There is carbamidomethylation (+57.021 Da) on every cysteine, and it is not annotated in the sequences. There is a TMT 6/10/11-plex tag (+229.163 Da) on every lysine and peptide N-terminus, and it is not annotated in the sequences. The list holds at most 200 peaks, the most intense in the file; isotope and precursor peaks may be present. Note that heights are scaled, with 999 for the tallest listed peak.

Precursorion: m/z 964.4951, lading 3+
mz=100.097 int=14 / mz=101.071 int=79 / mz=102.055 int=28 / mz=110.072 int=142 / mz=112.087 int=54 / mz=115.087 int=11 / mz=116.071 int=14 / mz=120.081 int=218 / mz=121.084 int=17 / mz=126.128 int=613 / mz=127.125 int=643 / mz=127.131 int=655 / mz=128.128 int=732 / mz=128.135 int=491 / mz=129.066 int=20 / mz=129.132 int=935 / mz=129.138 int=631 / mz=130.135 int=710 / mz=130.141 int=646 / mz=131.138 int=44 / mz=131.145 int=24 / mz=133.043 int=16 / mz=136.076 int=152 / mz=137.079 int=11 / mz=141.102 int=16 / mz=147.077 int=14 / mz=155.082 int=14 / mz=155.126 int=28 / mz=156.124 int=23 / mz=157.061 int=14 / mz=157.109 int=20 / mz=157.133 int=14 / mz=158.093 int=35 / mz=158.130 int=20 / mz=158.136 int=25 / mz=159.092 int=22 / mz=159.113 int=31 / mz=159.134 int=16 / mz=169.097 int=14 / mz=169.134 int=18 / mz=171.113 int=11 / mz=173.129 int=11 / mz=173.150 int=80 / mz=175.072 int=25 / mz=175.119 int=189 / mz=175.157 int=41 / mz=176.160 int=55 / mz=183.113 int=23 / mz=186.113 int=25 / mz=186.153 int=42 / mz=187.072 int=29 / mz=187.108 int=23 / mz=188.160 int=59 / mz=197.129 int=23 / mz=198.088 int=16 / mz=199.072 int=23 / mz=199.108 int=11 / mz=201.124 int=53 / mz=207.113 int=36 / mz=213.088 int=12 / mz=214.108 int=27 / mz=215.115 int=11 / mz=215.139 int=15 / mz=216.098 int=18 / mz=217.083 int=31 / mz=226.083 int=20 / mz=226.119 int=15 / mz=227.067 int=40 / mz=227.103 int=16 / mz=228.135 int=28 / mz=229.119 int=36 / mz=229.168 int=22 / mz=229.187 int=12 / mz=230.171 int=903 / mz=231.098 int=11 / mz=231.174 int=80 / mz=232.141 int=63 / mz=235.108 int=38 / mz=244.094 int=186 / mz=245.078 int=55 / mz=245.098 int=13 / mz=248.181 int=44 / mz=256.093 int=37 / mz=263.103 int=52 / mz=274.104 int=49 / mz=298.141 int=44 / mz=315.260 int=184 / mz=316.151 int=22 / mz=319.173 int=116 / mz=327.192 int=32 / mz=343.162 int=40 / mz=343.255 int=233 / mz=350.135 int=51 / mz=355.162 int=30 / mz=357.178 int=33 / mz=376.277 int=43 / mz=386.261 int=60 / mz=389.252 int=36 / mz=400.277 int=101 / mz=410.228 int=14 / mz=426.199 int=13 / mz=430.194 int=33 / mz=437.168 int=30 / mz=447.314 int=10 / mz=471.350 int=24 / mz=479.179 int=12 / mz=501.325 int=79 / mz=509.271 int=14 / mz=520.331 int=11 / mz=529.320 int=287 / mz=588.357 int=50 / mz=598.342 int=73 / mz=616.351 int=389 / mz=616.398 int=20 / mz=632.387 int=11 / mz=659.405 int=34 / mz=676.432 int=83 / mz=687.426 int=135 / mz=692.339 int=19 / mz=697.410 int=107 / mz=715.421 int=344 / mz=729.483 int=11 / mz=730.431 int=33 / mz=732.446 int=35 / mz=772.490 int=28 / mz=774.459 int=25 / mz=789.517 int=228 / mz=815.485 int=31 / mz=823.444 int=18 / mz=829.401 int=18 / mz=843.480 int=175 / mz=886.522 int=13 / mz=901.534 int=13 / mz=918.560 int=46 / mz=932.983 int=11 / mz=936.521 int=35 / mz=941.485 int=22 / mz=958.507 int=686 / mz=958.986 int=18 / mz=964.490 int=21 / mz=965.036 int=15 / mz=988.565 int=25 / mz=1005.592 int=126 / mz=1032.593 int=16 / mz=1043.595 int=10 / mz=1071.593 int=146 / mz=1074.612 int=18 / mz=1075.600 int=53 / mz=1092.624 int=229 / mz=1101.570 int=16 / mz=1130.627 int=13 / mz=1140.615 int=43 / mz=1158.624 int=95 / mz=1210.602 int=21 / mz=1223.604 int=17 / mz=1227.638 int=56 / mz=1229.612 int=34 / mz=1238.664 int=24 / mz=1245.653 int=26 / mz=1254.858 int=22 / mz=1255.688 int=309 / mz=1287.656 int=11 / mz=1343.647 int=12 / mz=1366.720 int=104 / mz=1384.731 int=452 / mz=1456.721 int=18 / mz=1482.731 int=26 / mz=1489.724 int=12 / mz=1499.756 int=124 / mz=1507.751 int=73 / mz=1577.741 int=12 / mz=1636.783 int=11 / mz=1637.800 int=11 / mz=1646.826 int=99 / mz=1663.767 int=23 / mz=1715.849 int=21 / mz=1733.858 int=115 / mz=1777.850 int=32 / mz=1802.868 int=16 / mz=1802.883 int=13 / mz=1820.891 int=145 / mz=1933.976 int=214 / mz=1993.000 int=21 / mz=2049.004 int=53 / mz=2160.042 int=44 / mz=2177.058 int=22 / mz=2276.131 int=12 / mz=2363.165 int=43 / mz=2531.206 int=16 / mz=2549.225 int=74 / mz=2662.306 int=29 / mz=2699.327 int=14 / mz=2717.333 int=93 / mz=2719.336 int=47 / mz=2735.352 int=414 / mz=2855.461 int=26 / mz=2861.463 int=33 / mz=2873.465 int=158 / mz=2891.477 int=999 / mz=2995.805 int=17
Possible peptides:
#1 LGESVQDLSSFDEYSSELKSGR (firm)
Modifications: only the fixed ones
Chemical formula: C119[13C]8H201N29[15N]2O45
Monoisotopic mass: 2890.4602 Da
Precursor error: +1.1 ppm
Bond coverage: 21 of 21
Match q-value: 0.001
Protein: V-type proton ATPase subunit H (ATP6V1H, Q9UI12)
Position in protein: 342-363
Species: Homo sapiens
Stretches of unproven order: none
Fragment ions:
ion	m/z
precursor	2891.477
tag reporter	129.132
whole tag	230.171
tag reporter	128.128
tag reporter	130.135
b7	958.507
tag reporter	127.131
tag reporter	130.141
tag reporter	127.125
tag reporter	129.138
tag reporter	126.128
tag reporter	128.135
y10	1384.731
b4	616.351
b5	715.421
y9	1255.688
b3	529.320
b1	343.255
y8	1092.624
y5	789.517
F immonium	120.081
y15	1933.976
y1	175.119
internal QD	244.094
a1	315.260
b6	843.480
Y immonium	136.076
b8	1071.593
y14	1820.891
a5	687.426
y7	1005.592
y11	1499.756
y3	319.173
y13	1733.858
b5-H2O	697.410
y10-H2O	1366.720
b2	400.277
y12	1646.826
b9	1158.624
y4	676.432
whole tag isotope	231.174
a3	501.325
Q immonium	101.071
y21	2549.225
b4-H2O	598.342
b12	1507.751
y2	232.141
y5-H2O²⁺	386.261
b10-H2O	1227.638
internal DE	245.078
R-NH3 immonium	112.087
y8-NH3	1075.600
y16	2049.004
internal LS	201.124
internal FD	263.103
internal SFD	350.135
a4	588.357
internal GES	274.104
y6	918.560
y17-NH3	2160.042
tag reporter	131.138
internal ESV-H2O	298.141
y19	2363.165
b9-H2O	1140.615
internal DE-H2O	227.067
internal VQD	343.162
internal SF	235.108
internal GES-H2O	256.093
internal DL	229.119
internal SF-CO	207.113
y1-NH3	158.093
y4-NH3	659.405
internal SVQD	430.194
internal QDL	357.178
internal ES	217.083
a6	815.485
internal SV-CO	159.113
internal SSFD	437.168
internal GE	187.072
y5-NH3	772.490
internal VQ	228.135
E immonium	102.055
b10	1245.653
y11-NH3	1482.731
internal SS	175.072
y7-NH3	988.565
tag reporter	131.145
internal LK	471.350
y9-NH3	1238.664
internal LS-H2O	183.113
internal SV	187.108
internal ES-H2O	199.072
b7-NH3	941.485
internal ESV	316.151
y17	2177.058
y13-H2O	1715.849
y1-H2O	157.109
internal QD-CO	216.098
y15-NH3²⁺	958.986
y8-H2O	1074.612
F immonium isotope	121.084
y21-H2O	2531.206
internal SS-H2O	157.061
internal SV-H2O	169.097
internal SS-CO	147.077
internal QD isotope	245.098
y14-H2O	1802.883
y6-NH3	901.534
a9	1130.627
y18	2276.131
internal SFDE	479.179
Y immonium isotope	137.079
y2-NH3	215.115
b13	1636.783
internal LS-CO	173.129
b13 isotope	1637.800
a8	1043.595

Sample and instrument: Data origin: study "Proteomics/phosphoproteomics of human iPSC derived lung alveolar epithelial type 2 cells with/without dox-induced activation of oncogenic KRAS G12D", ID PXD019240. In terms of species, the sample is from Homo sapiens. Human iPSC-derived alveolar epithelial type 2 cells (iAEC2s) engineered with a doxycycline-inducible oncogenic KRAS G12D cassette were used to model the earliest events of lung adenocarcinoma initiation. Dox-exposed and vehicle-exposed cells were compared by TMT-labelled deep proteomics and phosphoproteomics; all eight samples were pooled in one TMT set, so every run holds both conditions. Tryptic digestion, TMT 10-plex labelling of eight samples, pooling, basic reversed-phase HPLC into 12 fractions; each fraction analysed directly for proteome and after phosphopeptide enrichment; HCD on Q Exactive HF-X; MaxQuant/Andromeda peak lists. Sample conditions: strain: iPSC line with NKX2-1 GFP and SFTPC tdTomato reporters; material: iPSC-derived alveolar epithelial type 2 cells; genotype: doxycycline-inducible KRAS G12D in AAVS1; extract: whole proteome; tmt mix: doxycycline vs vehicle. Enzyme: trypsin. The instrument used was Q Exactive HF-X. Where isotope peaks gave a fragment's charge, it was converted to its singly charged m/z.